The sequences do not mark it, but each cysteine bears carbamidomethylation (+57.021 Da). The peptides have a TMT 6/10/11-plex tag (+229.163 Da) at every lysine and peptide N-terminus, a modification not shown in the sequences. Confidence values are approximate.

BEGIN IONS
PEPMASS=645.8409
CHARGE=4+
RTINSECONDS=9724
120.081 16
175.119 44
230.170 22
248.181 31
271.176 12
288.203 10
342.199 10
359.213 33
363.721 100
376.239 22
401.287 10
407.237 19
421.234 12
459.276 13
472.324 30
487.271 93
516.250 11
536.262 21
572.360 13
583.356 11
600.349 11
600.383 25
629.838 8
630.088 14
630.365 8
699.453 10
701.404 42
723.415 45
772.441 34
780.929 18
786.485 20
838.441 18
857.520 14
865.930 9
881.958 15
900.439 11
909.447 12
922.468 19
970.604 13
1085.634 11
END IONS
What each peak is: 175.119 y1+ +R; 288.203 y2+ +L; 401.287 y3+ +L; 472.324 y4+ +A; 600.383 y5+ +Q; 699.453 y6+ +V; 786.485 y7+ +S; 857.520 y8+ +A; 970.604 y9+ +L; 1085.634 y10+ +D; 723.415 y13++ +FGR; 780.929 y14++ +D; 838.441 y15++ +D; 881.958 y16++ +S; 359.213 b1+ +E; 487.271 b2+ +Q; 600.349 b3+ +L; 271.176 y2-NH3+; 583.356 y5-NH3+; 459.276 a2+; 572.360 a3+; 629.838 prec-CH4SO++++; 120.081 F immonium; 230.170 cleaved tag; 630.088 prec-CH4SO++++ iso1
Match: EQLM(+15.99)ASDDFGRDLASVQALLR, good
Mods: oxidation on M4; Molecular formula: C107[13C]4H183N30[15N]O37S; Theoretical neutral mass: 2579.3216 Da; Mass error: +5.0 ppm; Bond coverage: 17 of 20; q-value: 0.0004; Protein's organism: Homo sapiens; Observed mass: 2579.334 Da; Residues the ladder does not order: M4-A5, F9-R11

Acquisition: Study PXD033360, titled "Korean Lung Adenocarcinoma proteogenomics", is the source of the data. Organism of origin: Homo sapiens. Sample conditions: material: lung tissue; clinical group: never-smoker lung adenocarcinoma without EGFR or ALK alteration; extract: tryptic peptides, high-pH reversed-phase fraction, global proteome; fraction: 16. The digest was prepared with trypsin. Spectra were recorded on Q Exactive using HCD fragmentation.